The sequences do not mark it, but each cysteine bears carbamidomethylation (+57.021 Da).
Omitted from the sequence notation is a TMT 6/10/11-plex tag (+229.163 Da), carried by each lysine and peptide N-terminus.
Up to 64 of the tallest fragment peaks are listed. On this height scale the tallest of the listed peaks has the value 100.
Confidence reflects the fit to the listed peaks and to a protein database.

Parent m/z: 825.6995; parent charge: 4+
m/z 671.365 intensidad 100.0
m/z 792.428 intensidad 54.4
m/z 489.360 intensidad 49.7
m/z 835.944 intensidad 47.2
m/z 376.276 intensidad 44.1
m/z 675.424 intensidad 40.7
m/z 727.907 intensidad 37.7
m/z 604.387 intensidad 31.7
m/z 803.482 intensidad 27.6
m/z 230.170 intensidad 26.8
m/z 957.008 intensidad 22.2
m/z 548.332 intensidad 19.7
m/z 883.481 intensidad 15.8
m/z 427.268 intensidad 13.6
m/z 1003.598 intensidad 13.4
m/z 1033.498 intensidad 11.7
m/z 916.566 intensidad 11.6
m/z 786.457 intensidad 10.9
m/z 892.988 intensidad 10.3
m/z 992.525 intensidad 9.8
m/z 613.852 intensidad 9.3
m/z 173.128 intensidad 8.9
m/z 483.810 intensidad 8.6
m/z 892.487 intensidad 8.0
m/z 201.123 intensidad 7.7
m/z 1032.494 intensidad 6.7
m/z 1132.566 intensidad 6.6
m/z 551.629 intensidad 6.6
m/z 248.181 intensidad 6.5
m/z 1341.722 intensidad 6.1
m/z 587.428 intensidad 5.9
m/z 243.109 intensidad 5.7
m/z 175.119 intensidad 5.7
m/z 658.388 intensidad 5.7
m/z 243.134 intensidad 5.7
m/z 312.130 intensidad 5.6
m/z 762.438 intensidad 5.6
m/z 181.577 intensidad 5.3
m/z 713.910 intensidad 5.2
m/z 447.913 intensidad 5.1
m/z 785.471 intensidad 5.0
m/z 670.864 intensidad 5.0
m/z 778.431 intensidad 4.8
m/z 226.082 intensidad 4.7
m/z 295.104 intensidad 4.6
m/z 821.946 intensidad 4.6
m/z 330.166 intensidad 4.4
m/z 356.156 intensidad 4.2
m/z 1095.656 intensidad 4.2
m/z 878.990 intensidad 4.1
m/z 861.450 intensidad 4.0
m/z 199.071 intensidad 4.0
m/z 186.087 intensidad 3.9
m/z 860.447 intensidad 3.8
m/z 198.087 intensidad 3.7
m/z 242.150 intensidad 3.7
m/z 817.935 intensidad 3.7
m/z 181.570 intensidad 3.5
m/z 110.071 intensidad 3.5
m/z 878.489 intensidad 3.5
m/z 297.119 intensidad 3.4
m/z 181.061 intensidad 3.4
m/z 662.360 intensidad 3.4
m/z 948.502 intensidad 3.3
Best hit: KHELEMDLESLEAANQSLQADLK - high
Modifications: only the fixed ones
Formula: C134[13C]12H242N33[15N]3O47S
Calculated monoisotopic mass: 3298.7687 Da
Error: +0.0 ppm
Taxon: Mus musculus
Peak assignments: 110.071 = immonium H, 173.128 = int. SL-28, 186.087 = int. AN, 201.123 = int. SL, 230.170 = tag ion, 242.150 = int. LQ, 243.109 = int. NQ, 243.134 = int. EL, 330.166 = int. LES, 376.276 = y1, 427.268 = b3(2+), 447.913 = b7(3+), 483.810 = b4(2+), 489.360 = y2, 548.332 = b5(2+), 587.428 = b1, 604.387 = y3, 613.852 = b6(2+), 662.360 = b7-18(2+), 671.365 = b7(2+), 675.424 = y4, 727.907 = b8(2+), 785.471 = y5-18, 786.457 = y5-17, 792.428 = b9(2+), 803.482 = y5, 835.944 = b10(2+), 883.481 = b11-18(2+), 892.487 = b11(2+), 892.988 = b11(2+) M+1, 916.566 = y6, 948.502 = b12-17(2+), 957.008 = b12(2+), 992.525 = b13(2+), 1003.598 = y7, 1095.656 = b5, 1341.722 = b7

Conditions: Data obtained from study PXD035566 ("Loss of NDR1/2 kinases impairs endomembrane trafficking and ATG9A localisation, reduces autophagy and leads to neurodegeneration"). The sample was prepared from Mus musculus. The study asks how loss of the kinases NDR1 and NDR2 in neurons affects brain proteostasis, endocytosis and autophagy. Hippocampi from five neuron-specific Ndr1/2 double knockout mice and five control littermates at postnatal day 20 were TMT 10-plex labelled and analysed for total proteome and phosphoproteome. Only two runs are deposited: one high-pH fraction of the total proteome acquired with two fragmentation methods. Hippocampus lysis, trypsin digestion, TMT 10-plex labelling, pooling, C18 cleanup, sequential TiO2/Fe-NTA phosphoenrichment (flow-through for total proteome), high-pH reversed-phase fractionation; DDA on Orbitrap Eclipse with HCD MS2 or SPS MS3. Recorded for this sample: strain: C57BL/6J background; material: hippocampus; time: postnatal day 20; extract: total proteome (phospho-enrichment flow-through), high-pH reversed-phase fraction; tmt mix: 5 control and 5 Ndr1/2 double knockout hippocampi; fraction: high-pH fraction 4. Proteolysis: trypsin. How were the spectra acquired? On Orbitrap Eclipse, using HCD.